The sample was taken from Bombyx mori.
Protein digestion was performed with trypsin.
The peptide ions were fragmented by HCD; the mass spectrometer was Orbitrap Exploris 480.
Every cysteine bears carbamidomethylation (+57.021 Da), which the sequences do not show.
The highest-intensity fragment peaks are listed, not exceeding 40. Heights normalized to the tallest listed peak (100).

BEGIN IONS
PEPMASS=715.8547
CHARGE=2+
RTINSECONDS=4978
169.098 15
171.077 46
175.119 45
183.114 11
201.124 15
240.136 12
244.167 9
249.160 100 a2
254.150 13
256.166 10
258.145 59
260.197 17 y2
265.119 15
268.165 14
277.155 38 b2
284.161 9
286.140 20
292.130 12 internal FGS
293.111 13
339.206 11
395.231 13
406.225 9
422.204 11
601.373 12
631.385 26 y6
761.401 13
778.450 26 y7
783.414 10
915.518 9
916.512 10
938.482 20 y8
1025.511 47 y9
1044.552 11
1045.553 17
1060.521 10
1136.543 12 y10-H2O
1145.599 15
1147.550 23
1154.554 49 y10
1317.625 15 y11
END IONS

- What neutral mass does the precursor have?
  From (m/z − 1.00728) × 2 we get 1429.695 Da.

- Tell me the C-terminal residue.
  Lysine, K.

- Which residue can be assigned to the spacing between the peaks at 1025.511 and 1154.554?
  The difference is 129.043, which corresponds to glutamate (E), residue mass 129.043.

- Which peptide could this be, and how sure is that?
  IYESCFGSNLLK (0.99)

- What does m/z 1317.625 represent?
  The m/z 1317.625 peak is y11, meaning the last 11 residues (YESCFGSNLLK), charge 1+.

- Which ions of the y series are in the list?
  y2, y6, y7, y8, y9, y10 and y11.

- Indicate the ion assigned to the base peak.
  The peak at m/z 249.160 belongs to a2, i.e. the first 2 residues (IY), charge 1+, minus CO.

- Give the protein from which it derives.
  Uncharacterized protein (101746276, A0A8R2AKH1), residues 34 to 45.